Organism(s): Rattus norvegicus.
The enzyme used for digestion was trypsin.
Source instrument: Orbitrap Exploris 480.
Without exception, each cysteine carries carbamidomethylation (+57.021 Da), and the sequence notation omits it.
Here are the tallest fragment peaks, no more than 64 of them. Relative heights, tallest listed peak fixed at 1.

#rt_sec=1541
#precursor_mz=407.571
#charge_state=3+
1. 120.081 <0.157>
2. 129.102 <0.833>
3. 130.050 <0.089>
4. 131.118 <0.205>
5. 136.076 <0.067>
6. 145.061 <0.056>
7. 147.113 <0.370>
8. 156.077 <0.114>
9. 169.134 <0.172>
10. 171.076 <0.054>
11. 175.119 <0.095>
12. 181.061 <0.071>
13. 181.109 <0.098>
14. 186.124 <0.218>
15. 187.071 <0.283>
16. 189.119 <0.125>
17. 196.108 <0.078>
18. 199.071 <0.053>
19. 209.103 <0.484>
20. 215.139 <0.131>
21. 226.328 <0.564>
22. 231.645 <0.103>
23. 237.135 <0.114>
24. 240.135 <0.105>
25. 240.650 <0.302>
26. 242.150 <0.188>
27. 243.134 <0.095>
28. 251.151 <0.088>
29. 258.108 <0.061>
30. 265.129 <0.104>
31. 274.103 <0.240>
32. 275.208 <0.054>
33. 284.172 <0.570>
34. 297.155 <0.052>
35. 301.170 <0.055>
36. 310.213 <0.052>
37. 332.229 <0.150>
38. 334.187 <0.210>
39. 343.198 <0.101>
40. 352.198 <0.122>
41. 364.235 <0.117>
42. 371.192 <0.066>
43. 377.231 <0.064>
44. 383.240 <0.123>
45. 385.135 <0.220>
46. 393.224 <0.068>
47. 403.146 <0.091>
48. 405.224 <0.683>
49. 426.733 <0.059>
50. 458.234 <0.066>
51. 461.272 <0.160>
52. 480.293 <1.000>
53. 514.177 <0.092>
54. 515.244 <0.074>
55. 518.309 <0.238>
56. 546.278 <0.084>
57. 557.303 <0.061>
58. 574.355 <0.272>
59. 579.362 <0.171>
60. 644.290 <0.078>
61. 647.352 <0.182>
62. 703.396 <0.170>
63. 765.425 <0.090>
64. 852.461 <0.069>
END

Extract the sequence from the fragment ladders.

Precursor: m/z 407.571; charge: 3+; neutral mass: 1219.691 Da.

Start at 19.018 (water plus a proton) and follow the y series from the C-terminus:
y1 147.113: +128.095 = K
y2 275.208: +128.095 = K
y3 332.229: +57.021 = G
y4 461.272: +129.043 = E
y5 574.355: +113.083 = L/I
y6 703.396: +129.041 = E
Beyond the last y ion, up to the whole peptide (MH+): 517.30 = an open gap

b fragments, read from the N-terminus, starting with one proton (1.007):
b2 209.103: +208.096 = a mass that would fit A + H
b4 405.224: +196.121 = a mass that would fit P + V
b5 518.309: +113.085 = L/I
b6 647.352: +129.043 = E

Together the steps give (208.096 Da)(196.121 Da)LELEGKK, with each open stretch written as its mass. L is written for L/I.

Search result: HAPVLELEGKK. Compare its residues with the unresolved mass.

Gap 208.096 -> HA (208.096)
Gap 196.121 -> PV (196.121)
Total: 1219.692 Da calculated, 1219.691 Da from the precursor.

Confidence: 99%
Interpreted peaks: {"147.113": "y1", "275.208": "y2", "332.229": "y3", "461.272": "y4", "574.355": "y5", "703.396": "y6", "209.103": "b2", "405.224": "b4", "518.309": "b5", "647.352": "b6", "129.102": "y1-H2O", "343.198": "y6-H2O²⁺", "181.109": "a2", "377.231": "a4", "310.213": "PVL internal"}
Further peaks fit a co-eluting peptide: LQESGEVPVHK, charge 3, m/z 408.22; its peaks: b2 242.150, y2 284.172, b3 371.192, y3 383.240, y4 480.293, b5 515.244, y5 579.362, b6 644.290, y7 765.425, y8 852.461